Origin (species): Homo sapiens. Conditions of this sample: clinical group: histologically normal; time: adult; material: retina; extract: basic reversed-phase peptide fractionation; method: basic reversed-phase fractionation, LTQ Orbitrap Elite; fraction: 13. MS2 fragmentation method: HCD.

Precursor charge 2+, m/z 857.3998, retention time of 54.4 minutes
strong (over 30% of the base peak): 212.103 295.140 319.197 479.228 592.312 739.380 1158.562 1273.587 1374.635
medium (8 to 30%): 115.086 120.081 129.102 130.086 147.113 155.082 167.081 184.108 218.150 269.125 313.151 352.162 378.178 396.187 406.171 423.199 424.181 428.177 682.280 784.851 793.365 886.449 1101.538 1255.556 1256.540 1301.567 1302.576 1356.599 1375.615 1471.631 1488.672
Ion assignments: immonium F = 120.081, y1-H2O = 129.102, y1-NH3 = 130.086, y1 = 147.113, internal-GP = 155.082, internal-PN-CO = 184.108, internal-PN = 212.103, y2 = 218.150, internal-GPN = 269.125, internal-PNT-H2O = 295.140, internal-PNT = 313.151, y3 = 319.197, b5-H2O = 423.199, b5-NH3 = 424.181, internal-PNTN(deam) = 428.177, y4 = 479.228, y5 = 592.312, b8-H2O = 682.280, y6 = 739.380, y14-NH3++ = 784.851, y14++ = 793.365, y7 = 886.449, y9 = 1101.538, y10 = 1158.562, y11 = 1273.587, y12 = 1374.635, y13 = 1488.672
Sequences that fit:
- AGPNTN(deam)GSQFFIC(cam)TAK - 99%
Modifications: deamidation on N6 and carbamidomethylation on C13 | Elemental formula: C74H112N20O25S | Precursor mass error: +1.3 ppm | Share of listed intensity explained: 85%